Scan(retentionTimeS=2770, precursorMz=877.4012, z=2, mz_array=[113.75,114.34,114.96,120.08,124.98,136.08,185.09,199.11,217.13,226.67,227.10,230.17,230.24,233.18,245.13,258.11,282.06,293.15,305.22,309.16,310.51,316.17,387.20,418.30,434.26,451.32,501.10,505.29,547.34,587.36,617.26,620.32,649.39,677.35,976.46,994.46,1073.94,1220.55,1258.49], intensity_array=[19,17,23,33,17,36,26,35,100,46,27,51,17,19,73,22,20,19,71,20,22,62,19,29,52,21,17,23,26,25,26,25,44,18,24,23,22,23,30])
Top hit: (tmtpro)-EADGSETPEPFAAE
Reliability: medium
Alternative assignments: none
Explained peaks: 120.08: Imm-F, 305.22: cleaved tag, 434.26: b1+, 505.29: b2+, 620.32: b3+, 677.35: b4+, 976.46: b7-H2O+, 994.46: b7+, 1220.55: b9+

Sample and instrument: Derived from Homo sapiens. Conditions of this sample: strain: LNCaP; material: nuclear lysate. Protease for the digest: trypsin. Spectra were acquired by HCD fragmentation; the instrument was Orbitrap Exploris 480.